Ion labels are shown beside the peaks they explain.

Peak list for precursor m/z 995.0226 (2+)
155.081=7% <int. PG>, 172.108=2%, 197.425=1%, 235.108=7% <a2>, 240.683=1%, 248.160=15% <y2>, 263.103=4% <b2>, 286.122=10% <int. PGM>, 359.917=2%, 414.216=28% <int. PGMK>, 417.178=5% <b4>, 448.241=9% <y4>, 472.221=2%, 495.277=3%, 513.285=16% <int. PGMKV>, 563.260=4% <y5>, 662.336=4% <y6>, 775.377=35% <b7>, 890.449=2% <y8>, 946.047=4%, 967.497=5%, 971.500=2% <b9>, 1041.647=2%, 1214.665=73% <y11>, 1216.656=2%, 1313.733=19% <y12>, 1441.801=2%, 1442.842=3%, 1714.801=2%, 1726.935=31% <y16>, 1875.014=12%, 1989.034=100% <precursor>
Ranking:
  DFPGMKVPVKVEVDAETK (confident)
Chemical formula: C89H145N21O28S | Precursor mass error: +0.9 ppm | Organism: Nitrososphaera viennensis | Precursor neutral mass: 1988.031 Da | Order not shown by the fragments: D1-F2, P3-G4, M5-K6, P8-V9, V11-E12, A15-E16, T17-K18

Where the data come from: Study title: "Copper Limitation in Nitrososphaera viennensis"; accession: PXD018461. The analysed material came from Nitrososphaera viennensis EN76. The study examines how the soil ammonia-oxidizing archaeon Nitrososphaera viennensis responds to copper limitation induced by the chelator TETA. Transcriptomics compared copper-limited and copper-replete cultures. Proteomics covered only two copper-limited cultures harvested on day 13, with no control proteomes. Experimental condition: strain: EN76; material: cells; treatment: copper limitation (TETA chelator); time: 13 days; extract: TRIzol protein extract. The digestion used trypsin. Spectra were acquired on Q Exactive Plus. The peak lists were processed by MaxQuant, which moves fragments of known charge to their 1+ m/z.